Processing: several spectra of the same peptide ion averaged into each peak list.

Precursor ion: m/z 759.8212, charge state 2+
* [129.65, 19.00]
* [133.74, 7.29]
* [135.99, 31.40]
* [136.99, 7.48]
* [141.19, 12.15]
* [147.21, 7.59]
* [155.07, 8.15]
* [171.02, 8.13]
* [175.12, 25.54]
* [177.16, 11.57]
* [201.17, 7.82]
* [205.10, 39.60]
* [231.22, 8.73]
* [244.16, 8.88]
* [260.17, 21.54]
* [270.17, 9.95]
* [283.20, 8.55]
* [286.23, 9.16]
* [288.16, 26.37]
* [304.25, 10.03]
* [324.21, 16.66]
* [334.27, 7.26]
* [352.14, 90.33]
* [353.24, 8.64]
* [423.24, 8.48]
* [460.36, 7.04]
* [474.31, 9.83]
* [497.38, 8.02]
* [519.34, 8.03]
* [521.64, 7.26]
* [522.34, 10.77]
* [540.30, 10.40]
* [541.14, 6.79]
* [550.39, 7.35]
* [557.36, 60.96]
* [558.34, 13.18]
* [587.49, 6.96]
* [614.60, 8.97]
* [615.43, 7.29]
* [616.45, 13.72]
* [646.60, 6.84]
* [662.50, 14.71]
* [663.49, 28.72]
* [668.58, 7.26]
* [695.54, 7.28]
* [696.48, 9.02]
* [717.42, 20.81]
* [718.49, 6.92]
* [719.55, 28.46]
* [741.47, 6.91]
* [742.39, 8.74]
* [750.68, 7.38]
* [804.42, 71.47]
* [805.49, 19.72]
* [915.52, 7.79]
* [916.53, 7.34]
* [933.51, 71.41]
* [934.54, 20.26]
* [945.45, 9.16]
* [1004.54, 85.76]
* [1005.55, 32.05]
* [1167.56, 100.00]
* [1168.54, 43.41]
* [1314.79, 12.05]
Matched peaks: y1 +R (175.12), y2 +E (304.25), y4 +GV (460.36), y5 +P (557.36), y6 +C(+57.02) (717.42), y7 +S (804.42), y8 +E (933.51), y9 +A (1004.54), y10 +Y (1167.56), b2 +M(+15.99)G (205.10), b3 +F (352.14), y2-H2O (286.23), y5-NH3 (540.30), y8-H2O (915.52), b3-H2O (334.27), b4-H2O (497.38), a2 (177.16), a3 (324.21), immonium Y (135.99), b3 M+1 (353.24), y5 M+1 (558.34), y6 M+1 (718.49), y7 M+1 (805.49), y8 M+1 (934.54), y9 M+1 (1005.55), y10 M+1 (1168.54)
ID: M(+15.99)GFYAESC(+57.02)PGVER (99%)
PTMs: oxidation on M1 and carbamidomethylation on C8; Elemental formula: C64H95N17O22S2; Share of listed intensity explained: 67%; Bond coverage: 10 of 12; Stretches of unproven order: M1-G2, G10-V11

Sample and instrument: The sample was obtained from Zea mays. For these spectra the fragmentation method was HCD. The fragment scans are low resolution (about ±0.5 m/z).